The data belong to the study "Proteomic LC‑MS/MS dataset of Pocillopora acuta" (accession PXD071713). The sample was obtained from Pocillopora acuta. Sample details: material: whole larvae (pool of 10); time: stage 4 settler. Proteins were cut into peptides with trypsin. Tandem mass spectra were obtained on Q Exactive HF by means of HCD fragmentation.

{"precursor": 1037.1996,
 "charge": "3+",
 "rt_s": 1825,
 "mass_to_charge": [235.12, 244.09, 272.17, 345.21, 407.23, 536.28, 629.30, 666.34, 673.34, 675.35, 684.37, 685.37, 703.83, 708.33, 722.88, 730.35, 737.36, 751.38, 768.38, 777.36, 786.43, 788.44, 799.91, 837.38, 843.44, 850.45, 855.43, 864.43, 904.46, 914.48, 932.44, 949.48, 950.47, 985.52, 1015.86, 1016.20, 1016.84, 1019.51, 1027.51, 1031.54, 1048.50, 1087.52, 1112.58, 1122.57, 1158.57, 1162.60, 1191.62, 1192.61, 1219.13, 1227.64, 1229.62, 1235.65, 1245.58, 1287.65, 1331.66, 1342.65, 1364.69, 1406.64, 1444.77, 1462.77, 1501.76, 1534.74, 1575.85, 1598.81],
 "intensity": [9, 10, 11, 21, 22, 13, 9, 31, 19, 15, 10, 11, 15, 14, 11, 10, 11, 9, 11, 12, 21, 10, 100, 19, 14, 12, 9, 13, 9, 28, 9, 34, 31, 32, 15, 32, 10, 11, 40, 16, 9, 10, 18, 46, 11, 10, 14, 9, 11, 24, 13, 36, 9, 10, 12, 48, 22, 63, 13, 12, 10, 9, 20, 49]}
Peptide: ALVDHHIYLEGTLLKPNM(ox)VTAGQSC(cam)PTK
Probability correct: 90%
Also possible: -
Modified residues: oxidation on M18 and carbamidomethylation on C25; Calculated mass: 3108.5736 Da; Mass error: +1.1 ppm; Protein: Fructose-bisphosphate aldolase (pdam_00014194, A0A3M6V532); Measured neutral mass: 3108.577 Da
Assignments:
m/z 1406.64: y13
m/z 1342.65: y13-CH4SO
m/z 949.48: b8
m/z 666.34: b12-H2O^2
m/z 345.21: y3
m/z 786.43: b7
m/z 1575.85: b14
m/z 673.34: b6
m/z 1031.54: b18^2
m/z 675.35: b12^2
m/z 703.83: y13^2
m/z 1191.62: b10
m/z 536.28: b5
m/z 1444.77: b13-H2O
m/z 1331.66: b12-H2O
m/z 1462.77: b13
m/z 777.36: y7
m/z 1219.13: y22^2
m/z 722.88: b13-H2O^2
m/z 1162.60: y21^2
m/z 788.44: b14^2
m/z 1287.65: y23^2
m/z 1534.74: y14
m/z 1048.50: y10
Likely also present: SGTVEPHELHAALTSFGYR (2+), giving y5 629.30, b7 708.33, y6 730.35, b8 837.38, y7 843.44, y8 914.48, y9 985.52, b10 1087.52, y10 1122.57, y11 1235.65, y12 1364.69, y13 1501.76, y14 1598.81